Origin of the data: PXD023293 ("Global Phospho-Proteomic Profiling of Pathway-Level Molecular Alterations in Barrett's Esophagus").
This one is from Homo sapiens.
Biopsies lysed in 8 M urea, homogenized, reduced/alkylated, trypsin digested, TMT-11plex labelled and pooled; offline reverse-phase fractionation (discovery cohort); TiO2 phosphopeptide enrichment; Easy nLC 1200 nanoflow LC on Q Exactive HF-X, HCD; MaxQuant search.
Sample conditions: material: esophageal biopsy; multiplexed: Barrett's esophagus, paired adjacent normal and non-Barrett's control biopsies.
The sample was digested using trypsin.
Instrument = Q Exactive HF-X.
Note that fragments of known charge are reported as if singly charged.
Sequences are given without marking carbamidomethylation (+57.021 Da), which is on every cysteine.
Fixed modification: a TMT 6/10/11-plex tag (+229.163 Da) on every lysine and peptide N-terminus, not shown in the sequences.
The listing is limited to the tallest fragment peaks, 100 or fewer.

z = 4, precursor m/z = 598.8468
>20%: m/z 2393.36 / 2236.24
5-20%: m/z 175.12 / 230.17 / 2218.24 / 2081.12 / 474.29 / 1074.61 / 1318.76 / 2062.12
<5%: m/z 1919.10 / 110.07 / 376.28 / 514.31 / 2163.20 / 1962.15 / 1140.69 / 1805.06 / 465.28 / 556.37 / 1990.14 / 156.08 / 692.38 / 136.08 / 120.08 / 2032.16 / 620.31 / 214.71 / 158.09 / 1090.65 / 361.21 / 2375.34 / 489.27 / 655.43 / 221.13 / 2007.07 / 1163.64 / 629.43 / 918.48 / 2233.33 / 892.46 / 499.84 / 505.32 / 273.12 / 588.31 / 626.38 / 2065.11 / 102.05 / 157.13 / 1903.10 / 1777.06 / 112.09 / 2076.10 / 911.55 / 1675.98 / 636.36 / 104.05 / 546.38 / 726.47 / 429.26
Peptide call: MQMLKLDKENAIDR [50%]; alternatively MQMLKLDKENALDR [50%]
I/L variants: identical fragment masses.
Precursor neutral mass: 2391.358 Da
Explained peaks (top candidate): y1 at 175.12 | whole tag at 230.17 | b13 at 2218.24 | y7 at 1074.61 | b7 at 1318.76 | b10 at 1919.10 | a11 at 1962.15 | b9 at 1805.06 | b11 at 1990.14 | y13 at 2032.16 | b3 at 620.31 | y1-NH3 at 158.09 | b5 at 1090.65 | b1 at 361.21 | b2 at 489.27 | y2-NH3 at 273.12 | y5 at 588.31 | imm E at 102.05 | a9 at 1777.06 | imm R-NH3 at 112.09 | imm M at 104.05